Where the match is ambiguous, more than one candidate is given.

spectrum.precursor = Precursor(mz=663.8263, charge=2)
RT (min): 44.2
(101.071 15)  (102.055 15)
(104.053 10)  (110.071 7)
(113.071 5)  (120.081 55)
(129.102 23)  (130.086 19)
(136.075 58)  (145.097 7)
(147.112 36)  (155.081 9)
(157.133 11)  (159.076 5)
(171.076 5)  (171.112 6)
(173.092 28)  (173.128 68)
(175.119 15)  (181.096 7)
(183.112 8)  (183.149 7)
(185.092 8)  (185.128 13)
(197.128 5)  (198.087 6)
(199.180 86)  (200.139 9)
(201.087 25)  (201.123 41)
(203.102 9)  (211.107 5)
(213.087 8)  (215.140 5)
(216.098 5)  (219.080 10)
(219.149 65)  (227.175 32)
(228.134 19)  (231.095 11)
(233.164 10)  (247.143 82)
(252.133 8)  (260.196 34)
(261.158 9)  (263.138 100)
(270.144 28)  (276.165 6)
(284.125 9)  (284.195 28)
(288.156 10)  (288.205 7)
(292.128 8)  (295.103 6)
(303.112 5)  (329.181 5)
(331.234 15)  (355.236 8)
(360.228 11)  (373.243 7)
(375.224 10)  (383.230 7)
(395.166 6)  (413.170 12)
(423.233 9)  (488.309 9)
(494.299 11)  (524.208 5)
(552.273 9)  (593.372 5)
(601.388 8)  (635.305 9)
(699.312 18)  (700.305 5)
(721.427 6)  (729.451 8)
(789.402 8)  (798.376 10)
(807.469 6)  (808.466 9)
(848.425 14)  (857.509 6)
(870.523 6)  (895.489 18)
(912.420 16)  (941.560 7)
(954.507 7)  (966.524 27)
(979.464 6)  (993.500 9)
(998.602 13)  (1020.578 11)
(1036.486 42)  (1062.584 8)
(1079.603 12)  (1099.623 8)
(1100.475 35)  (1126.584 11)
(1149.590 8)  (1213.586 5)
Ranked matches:
1) LLGMNVM[Oxidation]EFTR - strong
Modifications: oxidation on M7
Chemical formula: C57H95N15O17S2
Theoretical neutral mass: 1325.6472 Da
Mass error: -6.9 ppm
Cleavages seen: 9 of 10
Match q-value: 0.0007
Organism: Homo sapiens
Termini: one end was not made by the enzyme
Residues the ladder does not order: none
Ions assigned: 102.055 (imm(E)); 104.053 (imm(M)); 120.081 (imm(F)); 175.119 (y1); 199.180 (a2); 227.175 (b2); 276.165 (y2); 284.195 (b3); 303.112 (internal GMN); 423.233 (y3); 552.273 (y4); 699.312 (y5); 798.376 (y6); 848.425 (y7-64); 912.420 (y7); 979.464 (y8-64); 1036.486 (y9-64); 1100.475 (y9)

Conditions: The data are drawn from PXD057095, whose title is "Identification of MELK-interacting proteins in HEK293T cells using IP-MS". Sample from Homo sapiens. Conditions of this sample: strain: HEK293T; material: cell lysate; extract: anti-FLAG immunoprecipitate, 3×FLAG peptide eluate; time: 48 h after transfection. The peptides result from digestion with trypsin. MS instrument: Q Exactive HF | fragmentation: HCD.